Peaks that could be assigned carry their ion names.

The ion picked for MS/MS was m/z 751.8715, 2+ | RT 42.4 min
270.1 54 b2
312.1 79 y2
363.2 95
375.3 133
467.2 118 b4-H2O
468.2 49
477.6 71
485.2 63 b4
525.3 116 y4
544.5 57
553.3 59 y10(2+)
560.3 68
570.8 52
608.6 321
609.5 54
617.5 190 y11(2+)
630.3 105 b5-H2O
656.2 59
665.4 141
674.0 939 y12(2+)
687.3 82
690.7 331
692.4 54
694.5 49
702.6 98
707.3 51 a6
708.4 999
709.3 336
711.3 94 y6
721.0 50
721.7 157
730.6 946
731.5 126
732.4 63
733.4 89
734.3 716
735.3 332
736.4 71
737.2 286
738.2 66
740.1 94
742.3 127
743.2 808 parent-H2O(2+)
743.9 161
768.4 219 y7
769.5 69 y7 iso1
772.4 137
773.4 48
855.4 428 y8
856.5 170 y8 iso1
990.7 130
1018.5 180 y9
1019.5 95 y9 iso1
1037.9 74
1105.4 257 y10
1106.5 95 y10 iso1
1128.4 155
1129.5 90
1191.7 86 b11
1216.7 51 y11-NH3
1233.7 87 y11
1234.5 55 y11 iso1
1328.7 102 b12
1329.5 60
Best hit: [+43.0058]-IIQSYSGGENVHR
Match probability: 80%
Could also be: none
Neutral mass: 1501.728 Da

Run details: The sample was obtained from Acidithiobacillus caldus. The protease here was trypsin. Spectra from LTQ Orbitrap Elite, fragmentation method CID. Fragment tolerance: 0.5 m/z.